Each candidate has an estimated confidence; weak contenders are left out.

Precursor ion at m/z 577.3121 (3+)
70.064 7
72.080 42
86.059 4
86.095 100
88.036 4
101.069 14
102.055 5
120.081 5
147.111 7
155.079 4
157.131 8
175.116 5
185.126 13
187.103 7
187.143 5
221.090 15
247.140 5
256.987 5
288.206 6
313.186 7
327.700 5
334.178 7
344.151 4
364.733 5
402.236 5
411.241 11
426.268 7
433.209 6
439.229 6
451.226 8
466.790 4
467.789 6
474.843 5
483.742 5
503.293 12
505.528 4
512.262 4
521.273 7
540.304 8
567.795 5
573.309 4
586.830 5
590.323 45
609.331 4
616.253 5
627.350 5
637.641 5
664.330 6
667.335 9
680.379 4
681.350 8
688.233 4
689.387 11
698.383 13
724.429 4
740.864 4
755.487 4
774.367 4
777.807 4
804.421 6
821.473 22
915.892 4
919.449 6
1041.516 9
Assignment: IAQLNSAIDDVSSQLR (0.99)
Modifications: none | Precursor error: +8.0 ppm | Protein: Localized to the inner membrane of the chloroplast (L484_024832, W9QWH0) | Observed mass: 1728.914 Da | Residues the ladder does not order: I1-A2, S13-Q14
Ions assigned: 72.08 immonium V | 86.10 immonium L/I | 157.13 a2 | 175.12 y1 | 185.13 b2 | 288.21 y2 | 313.19 b3 | 426.27 b4 | 451.23 y8-H2O++ | 503.29 y4 | 540.30 b5 | 573.31 y5-NH3 | 590.32 y5 | 609.33 b6-H2O | 627.35 b6 | 680.38 b7-H2O | 681.35 b7-NH3 | 689.39 y6 | 698.38 b7 | 804.42 y7 | 919.45 y8 | 1041.52 b10

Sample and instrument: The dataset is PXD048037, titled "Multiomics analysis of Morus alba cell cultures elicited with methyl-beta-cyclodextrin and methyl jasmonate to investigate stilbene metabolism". Sample source (organism): Morus alba. Experimental condition: material: suspension culture cells; extract: total protein, phenol extraction, tryptic digest. Proteins were proteolysed with trypsin. The fragmentation method was CID, and the measurements were made on 6550 iFunnel Q-TOF LC/MS.